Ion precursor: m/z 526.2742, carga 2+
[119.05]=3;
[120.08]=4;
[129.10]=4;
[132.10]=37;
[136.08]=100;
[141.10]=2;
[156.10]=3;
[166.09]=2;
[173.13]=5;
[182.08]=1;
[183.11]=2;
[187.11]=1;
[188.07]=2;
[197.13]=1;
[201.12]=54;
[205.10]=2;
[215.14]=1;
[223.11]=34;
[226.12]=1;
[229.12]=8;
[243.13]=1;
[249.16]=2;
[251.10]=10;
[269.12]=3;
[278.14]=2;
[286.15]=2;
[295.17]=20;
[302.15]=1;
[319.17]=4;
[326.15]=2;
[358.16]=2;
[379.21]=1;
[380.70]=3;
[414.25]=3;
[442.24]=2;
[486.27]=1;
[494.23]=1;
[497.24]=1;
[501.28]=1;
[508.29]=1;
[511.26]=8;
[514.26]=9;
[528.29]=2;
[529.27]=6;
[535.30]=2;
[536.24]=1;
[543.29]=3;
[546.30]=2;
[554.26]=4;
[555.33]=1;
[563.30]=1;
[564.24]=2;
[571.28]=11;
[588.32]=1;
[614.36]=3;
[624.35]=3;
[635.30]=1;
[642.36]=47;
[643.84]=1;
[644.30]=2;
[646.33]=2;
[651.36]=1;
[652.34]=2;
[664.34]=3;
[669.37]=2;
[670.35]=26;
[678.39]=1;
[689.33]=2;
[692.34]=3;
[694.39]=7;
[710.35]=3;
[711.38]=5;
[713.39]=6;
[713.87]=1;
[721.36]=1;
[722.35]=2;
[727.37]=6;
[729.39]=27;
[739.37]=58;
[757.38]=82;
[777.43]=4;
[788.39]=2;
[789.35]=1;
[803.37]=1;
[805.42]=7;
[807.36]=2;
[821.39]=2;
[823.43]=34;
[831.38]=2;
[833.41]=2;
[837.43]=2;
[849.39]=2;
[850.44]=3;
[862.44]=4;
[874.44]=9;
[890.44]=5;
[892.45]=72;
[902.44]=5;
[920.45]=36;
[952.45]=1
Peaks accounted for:
- y(1), 132.10
- imm Y, 136.08
- int. VS, 187.11
- a(2), 201.12
- int. IE-CO, 215.14
- int. SY-CO, 223.11
- b(2), 229.12
- int. IE, 243.13
- int. SY, 251.10
- int. ER, 286.15
- y(2), 295.17
- b(3), 358.16
- int. ERGV, 442.24
- a(4), 486.27
- b(4)-NH3, 497.24
- b(4), 514.26
- a(5), 543.29
- b(5)-NH3, 554.26
- b(5), 571.28
- a(6), 642.36
- b(6)-H2O, 652.34
- b(6), 670.35
- y(6), 694.39
- a(7), 729.39
- b(7)-H2O, 739.37
- b(7), 757.38
- y(7)-H2O, 805.42
- y(7), 823.43
- a(8), 892.45
- b(8)-H2O, 902.44
- b(8), 920.45
First choice: DIERGVSYL (near certain)
Elemental formula: C46H74N12O16
Error: -0.7 ppm
Share of listed intensity explained: 80%
Bonds covered: 7 of 8
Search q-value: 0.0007

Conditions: The sample is from Caenorhabditis elegans. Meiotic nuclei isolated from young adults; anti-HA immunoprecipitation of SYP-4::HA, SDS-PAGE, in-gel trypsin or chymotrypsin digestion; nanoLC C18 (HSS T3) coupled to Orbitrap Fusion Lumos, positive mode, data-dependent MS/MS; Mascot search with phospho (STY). Experimental condition: strain: syp-4::ha(ie29); gfp::cosa-1(meIs8); genotype: HA-tagged SYP-4, GFP-tagged COSA-1; material: meiotic nuclei from germline; time: young adult (48 hours after L1); medium: peptone-enriched nematode growth medium with E. coli OP50; treatment: bait: anti-HA antibody (SYP-4::HA); extract: anti-HA immunoprecipitation, in-gel digestion. The proteins had been digested by chymotrypsin.